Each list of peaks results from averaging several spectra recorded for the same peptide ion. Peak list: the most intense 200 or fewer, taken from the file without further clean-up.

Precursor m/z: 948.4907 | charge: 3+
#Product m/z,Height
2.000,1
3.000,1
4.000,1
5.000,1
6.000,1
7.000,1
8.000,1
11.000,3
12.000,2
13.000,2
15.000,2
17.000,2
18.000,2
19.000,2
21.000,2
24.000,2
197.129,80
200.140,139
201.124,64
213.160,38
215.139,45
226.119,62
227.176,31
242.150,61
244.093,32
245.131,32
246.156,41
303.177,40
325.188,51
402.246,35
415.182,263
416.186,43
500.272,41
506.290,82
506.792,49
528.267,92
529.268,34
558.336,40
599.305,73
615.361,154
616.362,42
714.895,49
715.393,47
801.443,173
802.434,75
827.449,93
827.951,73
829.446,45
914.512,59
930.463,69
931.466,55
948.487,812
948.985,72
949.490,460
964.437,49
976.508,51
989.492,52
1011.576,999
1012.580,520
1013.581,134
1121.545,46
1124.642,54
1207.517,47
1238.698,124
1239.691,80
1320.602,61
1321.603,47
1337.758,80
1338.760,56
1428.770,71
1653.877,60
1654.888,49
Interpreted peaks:
- 303.177: y2 +QR
- 402.246: y3 +V
- 558.336: y5 +GV
- 615.361: y6 +G
- 801.443: y7 +W
- 914.512: y8 +L
- 1011.576: y9 +P
- 506.290: y9++
- 1124.642: y10 +I
- 1238.698: y11 +N
- 1337.758: y12 +V
- 415.182: b4
- 528.267: b5 +I
- 599.305: b6 +A
- 964.437: b9 +SDY
- 1207.517: b11 +EN
- 1320.602: b12 +I
- 500.272: a5
- 948.487: parent+++
- 201.124: int IS
- 244.093: int EN
- 325.188: int NIP
- 416.186: b4 isotope
- 506.792: y9++ isotope
- 529.268: b5 isotope
- 616.362: y6 isotope
- 802.434: y7 isotope
- 1012.580: y9 isotope
- 1013.581: y9 2nd isotope
- 1239.691: y11 isotope
- 1321.603: b12 isotope
- 1338.760: y12 isotope
Leading candidate: DALDIASDYENISVVNIPLWGGVVQR
Certainty: confident, 99%
Runners-up: nothing close
Elemental formula: C127H199N33O41 | Backbone bonds with an ion: 16 of 25 | From protein: Beta-1,6-galactofuranosyltransferase WbbI (wbbI, P37749) | Protein positions: 21-46 | Species: Escherichia coli | Order not shown by the fragments: D1-D4, S7-Y9, E10-N11, S13-V14, G22-V23, Q25-R26

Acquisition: Sample origin: Escherichia coli. Fragment ions were generated by HCD.